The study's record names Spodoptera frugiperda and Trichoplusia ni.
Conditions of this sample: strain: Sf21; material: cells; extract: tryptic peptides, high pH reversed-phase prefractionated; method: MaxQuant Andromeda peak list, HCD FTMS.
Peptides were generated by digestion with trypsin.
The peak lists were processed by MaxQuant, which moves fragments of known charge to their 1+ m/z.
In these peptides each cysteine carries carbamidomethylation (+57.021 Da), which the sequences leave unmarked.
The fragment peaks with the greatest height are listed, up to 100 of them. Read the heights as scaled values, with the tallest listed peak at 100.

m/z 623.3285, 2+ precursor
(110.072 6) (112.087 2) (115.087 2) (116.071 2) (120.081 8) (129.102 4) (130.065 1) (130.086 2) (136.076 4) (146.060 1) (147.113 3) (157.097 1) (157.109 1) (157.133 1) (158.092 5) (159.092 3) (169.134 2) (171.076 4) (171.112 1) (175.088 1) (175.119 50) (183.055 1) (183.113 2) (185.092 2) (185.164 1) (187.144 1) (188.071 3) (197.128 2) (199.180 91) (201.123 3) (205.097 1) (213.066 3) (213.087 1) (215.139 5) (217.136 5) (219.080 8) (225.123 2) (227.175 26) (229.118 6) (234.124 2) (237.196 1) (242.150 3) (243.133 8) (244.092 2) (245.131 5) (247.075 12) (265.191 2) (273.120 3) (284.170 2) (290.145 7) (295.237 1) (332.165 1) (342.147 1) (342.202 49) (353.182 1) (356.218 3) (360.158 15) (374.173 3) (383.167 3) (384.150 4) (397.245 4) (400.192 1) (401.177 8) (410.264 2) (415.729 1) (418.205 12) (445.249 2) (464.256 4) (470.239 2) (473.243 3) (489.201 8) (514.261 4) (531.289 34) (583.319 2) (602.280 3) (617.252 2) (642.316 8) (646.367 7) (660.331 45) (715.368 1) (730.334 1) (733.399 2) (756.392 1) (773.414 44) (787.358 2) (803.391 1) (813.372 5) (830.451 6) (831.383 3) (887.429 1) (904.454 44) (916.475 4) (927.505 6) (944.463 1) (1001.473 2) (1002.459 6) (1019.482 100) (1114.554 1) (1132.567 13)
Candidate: LLDMLEIQDR (99%)
Precursor mass error: -0.8 ppm; Share of listed intensity explained: 82%; Backbone bonds with an ion: 9 of 9; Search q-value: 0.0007; Neutral mass: 1244.642 Da; Order not shown by the fragments: none
Peak identities: R-17 immonium 112.087, y1-18 157.109, y1-17 158.092, y1 175.119, a2 199.180, int. LD-28 201.123, int. LE-28 215.139, int. ML-28 217.136, int. DM-28 219.080, int. LE-18 225.123, b2 227.175, int. LD 229.118, int. IQ 242.150, int. LE 243.133, int. QD 244.092, int. ML 245.131, int. DM 247.075, y2-17 273.120, y2 290.145, b3 342.202, int. LEI 356.218, int. LDM 360.158, int. MLE 374.173, y3-18 400.192, y3-17 401.177, y3 418.205, a4 445.249, b4 473.243, int. DMLE 489.201, y4-17 514.261, y4 531.289, y5-18 642.316, y5 660.331, b6 715.368, y6-17 756.392, y6 773.414, y7-17 887.429, y7 904.454, y8-18 1001.473, y8-17 1002.459, y8 1019.482, y9-18 1114.554, y9 1132.567